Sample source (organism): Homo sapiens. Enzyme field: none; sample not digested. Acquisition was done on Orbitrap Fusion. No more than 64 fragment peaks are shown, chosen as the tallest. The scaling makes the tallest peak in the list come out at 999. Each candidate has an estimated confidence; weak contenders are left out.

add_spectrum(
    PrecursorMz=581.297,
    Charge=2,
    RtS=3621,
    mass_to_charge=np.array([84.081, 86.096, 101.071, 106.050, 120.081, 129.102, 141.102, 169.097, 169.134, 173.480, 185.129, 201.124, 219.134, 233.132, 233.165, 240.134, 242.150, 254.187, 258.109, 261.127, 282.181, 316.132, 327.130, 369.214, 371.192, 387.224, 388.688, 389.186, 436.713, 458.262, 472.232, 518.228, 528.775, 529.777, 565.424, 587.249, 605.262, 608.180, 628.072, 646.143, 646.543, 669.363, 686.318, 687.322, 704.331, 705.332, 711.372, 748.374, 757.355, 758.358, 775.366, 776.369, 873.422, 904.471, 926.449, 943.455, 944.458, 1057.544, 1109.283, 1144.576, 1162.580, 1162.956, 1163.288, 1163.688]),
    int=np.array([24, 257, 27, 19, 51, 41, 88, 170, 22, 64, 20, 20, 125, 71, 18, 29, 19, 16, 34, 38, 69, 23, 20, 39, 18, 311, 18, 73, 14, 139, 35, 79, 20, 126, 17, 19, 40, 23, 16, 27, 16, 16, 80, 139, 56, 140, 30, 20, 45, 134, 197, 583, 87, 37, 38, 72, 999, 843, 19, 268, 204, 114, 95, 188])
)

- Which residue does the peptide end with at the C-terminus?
  Serine, S.

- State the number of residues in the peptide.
  Its length is 11 residues.

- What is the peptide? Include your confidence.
  M[+15.9949]LQESVAPALS (confidence 0.99)

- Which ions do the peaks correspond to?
  86.096 → imm(L/I)
101.071 → imm(Q)
106.050 → y1
201.124 → y2-H2O
219.134 → y2
233.132 → a2
240.134 → internal-APA
261.127 → b2
282.181 → internal-PAL
369.214 → y4-H2O
371.192 → internal-LQE
387.224 → y4
389.186 → b3
458.262 → y5
518.228 → b4
587.249 → b5-H2O
605.262 → b5
686.318 → b6-H2O
704.331 → b6
711.372 → b7-CH4SO
757.355 → b7-H2O
775.366 → b7
943.455 → b9

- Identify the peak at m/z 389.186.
  What appears at m/z 389.186 is b3, namely the first 3 residues (MLQ), charge 1+.

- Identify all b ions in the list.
  b2, b3, b4, b5, b6, b7 and b9.